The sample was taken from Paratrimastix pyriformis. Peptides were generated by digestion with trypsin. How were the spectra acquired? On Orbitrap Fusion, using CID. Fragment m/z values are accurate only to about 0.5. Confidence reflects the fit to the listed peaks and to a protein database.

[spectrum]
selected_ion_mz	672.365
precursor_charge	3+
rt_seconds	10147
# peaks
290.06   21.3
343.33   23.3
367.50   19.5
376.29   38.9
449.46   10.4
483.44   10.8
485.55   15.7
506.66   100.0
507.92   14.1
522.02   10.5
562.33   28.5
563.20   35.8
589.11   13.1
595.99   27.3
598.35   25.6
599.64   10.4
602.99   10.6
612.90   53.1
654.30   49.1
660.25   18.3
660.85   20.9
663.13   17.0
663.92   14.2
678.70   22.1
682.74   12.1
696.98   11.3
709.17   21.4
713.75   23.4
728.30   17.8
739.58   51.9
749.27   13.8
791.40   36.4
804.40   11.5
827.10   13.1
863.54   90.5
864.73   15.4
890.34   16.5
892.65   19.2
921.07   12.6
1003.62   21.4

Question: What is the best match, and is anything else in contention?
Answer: [+229.1629]-RPSDLVDLVMAALDDR (confidence 99%)

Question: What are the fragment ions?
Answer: 290.06 [y_2+] | 589.11 [y_5+] | 660.25 [y_6+] | 791.40 [y_7+] | 890.34 [y_8+] | 343.33 [b_4++] | 449.46 [b_6++] | 506.66 [b_7++] | 563.20 [b_8++] | 612.90 [b_9++] | 713.75 [b_11++] | 749.27 [b_12++] | 863.54 [b_14++] | 921.07 [b_15++]

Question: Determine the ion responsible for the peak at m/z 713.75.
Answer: m/z 713.75, ion b_11++, the first 11 residues (RPSDLVDLVMA), charge 2+.

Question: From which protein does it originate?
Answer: Uncharacterized protein (PAPYR_6214, A0ABQ8UJI3), residues 472 to 487.